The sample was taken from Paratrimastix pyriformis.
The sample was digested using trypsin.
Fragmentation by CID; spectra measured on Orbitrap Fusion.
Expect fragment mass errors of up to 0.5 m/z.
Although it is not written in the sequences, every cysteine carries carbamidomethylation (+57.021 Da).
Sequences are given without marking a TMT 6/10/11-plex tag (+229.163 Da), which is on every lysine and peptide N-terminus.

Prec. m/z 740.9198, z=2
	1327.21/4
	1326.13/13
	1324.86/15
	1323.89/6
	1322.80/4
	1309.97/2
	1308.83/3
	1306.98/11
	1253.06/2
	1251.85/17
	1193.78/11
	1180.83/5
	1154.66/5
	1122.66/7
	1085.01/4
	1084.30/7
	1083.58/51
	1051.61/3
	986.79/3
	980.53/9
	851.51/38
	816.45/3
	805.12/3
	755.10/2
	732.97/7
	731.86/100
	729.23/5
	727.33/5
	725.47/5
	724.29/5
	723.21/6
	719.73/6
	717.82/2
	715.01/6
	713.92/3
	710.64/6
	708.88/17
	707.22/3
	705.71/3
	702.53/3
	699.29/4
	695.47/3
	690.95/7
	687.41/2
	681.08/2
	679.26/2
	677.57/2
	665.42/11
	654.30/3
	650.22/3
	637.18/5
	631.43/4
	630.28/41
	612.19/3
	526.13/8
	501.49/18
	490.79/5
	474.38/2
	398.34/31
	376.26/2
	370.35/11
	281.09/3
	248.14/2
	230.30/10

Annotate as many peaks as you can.
370.35 a_2 | 398.34 b_2 | 501.49 y_5 | 630.28 y_6 | 631.43 y_6 M+1 | 665.42 b_5 | 727.33 y_7-H2O | 731.86 precursor-H2O++ | 816.45 y_8 | 851.51 b_7 | 980.53 b_8 | 1051.61 b_9 | 1083.58 y_11 | 1122.66 b_10 | 1154.66 y_12 | 1193.78 b_11

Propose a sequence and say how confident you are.
PAPGLADEAAAIR
Chance of being right: 0.99

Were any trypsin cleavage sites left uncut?
Missed cleavages: none.

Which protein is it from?
Nickel-dependent lactate racemase (PAPYR_8454, A0ABQ8UAL0), residues 31 to 43.

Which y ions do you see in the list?
y5, y6, y8, y11 and y12.

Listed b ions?
b2, b5, b7, b8, b9, b10 and b11.